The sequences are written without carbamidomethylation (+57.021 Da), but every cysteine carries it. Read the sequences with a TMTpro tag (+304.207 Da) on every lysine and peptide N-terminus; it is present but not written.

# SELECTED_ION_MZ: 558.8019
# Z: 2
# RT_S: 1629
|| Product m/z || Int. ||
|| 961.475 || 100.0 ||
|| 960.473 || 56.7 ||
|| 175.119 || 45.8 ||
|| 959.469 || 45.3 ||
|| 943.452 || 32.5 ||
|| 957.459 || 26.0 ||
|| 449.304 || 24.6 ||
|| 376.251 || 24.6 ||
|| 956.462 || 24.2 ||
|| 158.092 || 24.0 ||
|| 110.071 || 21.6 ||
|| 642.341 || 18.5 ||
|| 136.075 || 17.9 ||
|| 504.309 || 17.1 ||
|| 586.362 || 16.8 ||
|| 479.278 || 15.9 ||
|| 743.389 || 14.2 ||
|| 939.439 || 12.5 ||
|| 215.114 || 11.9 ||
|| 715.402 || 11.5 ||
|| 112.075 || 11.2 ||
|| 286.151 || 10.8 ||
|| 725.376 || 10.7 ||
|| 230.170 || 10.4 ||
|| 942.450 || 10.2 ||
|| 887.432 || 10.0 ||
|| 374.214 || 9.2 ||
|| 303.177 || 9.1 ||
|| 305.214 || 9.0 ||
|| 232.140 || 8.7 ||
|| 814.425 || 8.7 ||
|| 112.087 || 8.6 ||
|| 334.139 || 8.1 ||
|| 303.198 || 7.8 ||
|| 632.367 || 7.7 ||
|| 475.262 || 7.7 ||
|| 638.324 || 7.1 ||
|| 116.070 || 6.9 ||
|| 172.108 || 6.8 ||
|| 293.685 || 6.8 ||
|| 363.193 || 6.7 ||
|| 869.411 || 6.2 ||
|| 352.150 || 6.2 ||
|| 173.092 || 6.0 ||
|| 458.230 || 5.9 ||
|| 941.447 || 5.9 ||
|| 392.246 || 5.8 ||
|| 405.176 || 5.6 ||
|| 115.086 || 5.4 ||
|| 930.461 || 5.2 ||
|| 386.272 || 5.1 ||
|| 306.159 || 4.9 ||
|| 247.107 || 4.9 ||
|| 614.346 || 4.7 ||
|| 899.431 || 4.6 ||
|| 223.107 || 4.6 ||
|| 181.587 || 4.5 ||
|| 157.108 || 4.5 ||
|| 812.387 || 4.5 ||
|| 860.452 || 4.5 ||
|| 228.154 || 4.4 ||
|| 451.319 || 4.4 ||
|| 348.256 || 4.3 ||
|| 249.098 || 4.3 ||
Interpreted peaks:
175.119 → y1 +R
232.140 → y2 +G
303.177 → y3 +A
374.214 → y4 +A
475.262 → y5 +T
638.324 → y6 +Y
392.246 → b1 +S
479.278 → b2 +S
642.341 → b3 +Y
743.389 → b4 +T
814.425 → b5 +A
157.108 → y1-H2O
158.092 → y1-NH3
215.114 → y2-NH3
286.151 → y3-NH3
725.376 → b4-H2O
614.346 → a3
334.139 → int(SYT-H2O)
352.150 → int(SYT)
112.087 → R-NH3 immonium
136.075 → Y immonium
305.214 → tag ion
Assignment: SSYTAAGR
Probability correct: 99%
PTMs: only the fixed ones
Theoretical neutral mass: 1115.5896 Da
Error: -0.3 ppm
Backbone bonds with an ion: 7 of 7
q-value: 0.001
Source protein: Neurolysin, mitochondrial (Nln, Q91YP2)
Location: 38-45
Protein's organism: Mus musculus
Neutral mass: 1115.589 Da
Peptide ends: one end was not made by the enzyme
Residues whose order the peaks leave open: none

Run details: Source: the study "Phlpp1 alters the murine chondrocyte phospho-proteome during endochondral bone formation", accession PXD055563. Species sampled: Mus musculus. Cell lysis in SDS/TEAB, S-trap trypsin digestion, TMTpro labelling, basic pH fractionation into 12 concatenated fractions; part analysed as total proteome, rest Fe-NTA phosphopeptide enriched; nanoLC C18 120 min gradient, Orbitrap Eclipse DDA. The sample: material: chondrocytes; extract: total protein (unenriched); fraction: 09. Proteolysis: trypsin.